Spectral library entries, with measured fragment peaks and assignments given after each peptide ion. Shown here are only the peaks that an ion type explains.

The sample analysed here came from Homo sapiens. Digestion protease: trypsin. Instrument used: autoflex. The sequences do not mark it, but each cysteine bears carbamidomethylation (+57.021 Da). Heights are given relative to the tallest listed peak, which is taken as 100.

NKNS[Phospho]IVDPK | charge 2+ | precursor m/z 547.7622
226.153 6 y2-H2O
243.145 5 b2
244.164 58 y2
340.158 18 b3-NH3
359.190 13 y3
426.212 21 b4-H3PO4
498.773 13 precursor-H3PO4 2+
539.252 7 precursor-NH3 2+
539.292 21 b5-H3PO4
638.364 12 b6-H3PO4
640.361 9 y6-H3PO4
708.341 6 a6
719.312 11 b6-NH3
720.327 4 y6-H2O
736.339 5 b6
738.338 10 y6
753.386 100 b7-H3PO4
834.339 30 b7-NH3
851.364 70 b7
Est. probability: 0.99

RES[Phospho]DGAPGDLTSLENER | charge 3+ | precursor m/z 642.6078
270.109 12 int. PGD
383.190 6 int. PGDL
418.196 5 y3
424.706 6 y7 2+
483.168 10 b9 2+
539.709 9 b10 2+
547.244 34 y4
568.171 5 b4
581.228 10 b11-H2O 2+
590.236 20 b11 2+
598.258 14 b6-H3PO4
606.792 9 y11-H2O 2+
615.801 49 y11 2+
624.749 9 b12-H2O 2+
625.196 13 b5
636.605 36 precursor-H2O 3+
660.328 39 y5
696.231 99 b6
747.359 100 y6
848.406 72 y7
850.302 12 b8
961.503 5 y8
965.333 54 b9
1078.416 22 b10
1161.453 5 b11-H2O
1248.500 5 b12-H2O
Est. probability: 0.99

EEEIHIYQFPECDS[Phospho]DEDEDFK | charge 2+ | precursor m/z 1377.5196
294.177 32 y2
501.216 32 b4
538.246 37 y4
638.273 100 b5
751.357 91 b6
897.341 23 y7
914.418 79 b7
1024.467 21 b8-H2O
1042.482 70 b8
1064.333 15 y8
1183.961 14 y18 2+
1328.529 53 precursor-H3PO4 2+
1467.523 14 y12-H3PO4
Est. probability: 0.99